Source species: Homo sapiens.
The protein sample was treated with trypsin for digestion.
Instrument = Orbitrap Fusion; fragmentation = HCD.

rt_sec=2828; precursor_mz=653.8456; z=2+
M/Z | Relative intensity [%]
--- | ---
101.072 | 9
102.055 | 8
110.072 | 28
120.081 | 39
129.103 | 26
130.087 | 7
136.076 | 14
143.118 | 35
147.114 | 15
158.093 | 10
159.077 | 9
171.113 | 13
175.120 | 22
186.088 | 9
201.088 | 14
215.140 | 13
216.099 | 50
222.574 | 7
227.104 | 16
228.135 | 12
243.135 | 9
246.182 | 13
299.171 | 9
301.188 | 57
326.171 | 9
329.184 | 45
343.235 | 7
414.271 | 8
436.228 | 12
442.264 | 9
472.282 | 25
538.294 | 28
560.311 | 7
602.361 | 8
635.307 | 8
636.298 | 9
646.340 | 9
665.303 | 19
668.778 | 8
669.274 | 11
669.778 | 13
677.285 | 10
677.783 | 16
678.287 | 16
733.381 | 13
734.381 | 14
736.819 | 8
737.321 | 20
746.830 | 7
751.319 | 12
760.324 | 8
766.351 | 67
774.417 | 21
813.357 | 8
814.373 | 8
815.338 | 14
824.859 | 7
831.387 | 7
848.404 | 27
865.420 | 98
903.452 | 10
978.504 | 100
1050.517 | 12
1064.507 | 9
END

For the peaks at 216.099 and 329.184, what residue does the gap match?
That is a gap of 113.085, so it matches leucine or isoleucine (L/I) (residue mass 113.084).

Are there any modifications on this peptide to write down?
No reportable modification.

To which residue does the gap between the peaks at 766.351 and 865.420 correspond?
The separation is 99.069, consistent with valine (V) at residue mass 99.068.

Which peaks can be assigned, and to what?
175.120: y1 +R, 436.228: y3 +NF, 665.303: y5 +ND, 766.351: y6 +T, 865.420: y7 +V, 978.504: y8 +I, 159.077: b2 +TG, 216.099: b3 +G, 329.184: b4 +I, 442.264: b5 +I, 158.093: y1-NH3, 301.188: a4, 414.271: a5, 143.118: int(GI-CO), 171.113: int(GI), 228.135: int(GGI), 120.081: F immonium

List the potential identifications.
* TGGIIVTNDNFR | 99%

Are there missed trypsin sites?
Zero missed sites.

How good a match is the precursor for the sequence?
Calculation gives m/z 653.8411, hence an error of +6.8 ppm.

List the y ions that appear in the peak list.
y1, y3, y5, y6, y7 and y8.